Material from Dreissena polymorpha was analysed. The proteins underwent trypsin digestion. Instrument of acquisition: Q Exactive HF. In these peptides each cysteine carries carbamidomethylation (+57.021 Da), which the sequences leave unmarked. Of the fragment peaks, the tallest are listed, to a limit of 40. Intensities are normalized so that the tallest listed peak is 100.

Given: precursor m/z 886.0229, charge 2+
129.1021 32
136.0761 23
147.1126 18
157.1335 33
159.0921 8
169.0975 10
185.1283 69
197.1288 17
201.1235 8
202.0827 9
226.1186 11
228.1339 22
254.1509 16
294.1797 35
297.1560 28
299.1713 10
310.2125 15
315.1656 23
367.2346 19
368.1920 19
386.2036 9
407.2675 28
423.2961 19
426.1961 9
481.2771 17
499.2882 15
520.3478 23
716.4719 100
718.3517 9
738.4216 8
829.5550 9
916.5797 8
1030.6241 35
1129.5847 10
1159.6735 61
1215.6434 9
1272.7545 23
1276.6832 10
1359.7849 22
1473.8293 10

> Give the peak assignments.
y1 (147.1126), y2 (294.1797), y3 (407.2675), y4 (520.3478), y6 (716.4719), y7 (829.5550), y8 (916.5797), y9 (1030.6241), y10 (1159.6735), y11 (1272.7545), y12 (1359.7849), y13 (1473.8293), b2 (185.1283), b5 (499.2882), y1-H2O (129.1021), b5-H2O (481.2771), a2 (157.1335), int. PV (197.1288), int. SI (201.1235), int. NS (202.0827), int. LN (228.1339), int. LNS-H2O (297.1560), int. ALN (299.1713), int. LPV (310.2125), int. LNS (315.1656), int. ALNS (386.2036), int. LPVL (423.2961)

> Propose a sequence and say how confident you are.
IALNSIENSLPVLLFK 99%

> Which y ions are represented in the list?
y1, y2, y3, y4, y6, y7, y8, y9, y10, y11, y12 and y13.

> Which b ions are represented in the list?
b2 and b5.

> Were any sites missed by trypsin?
Zero.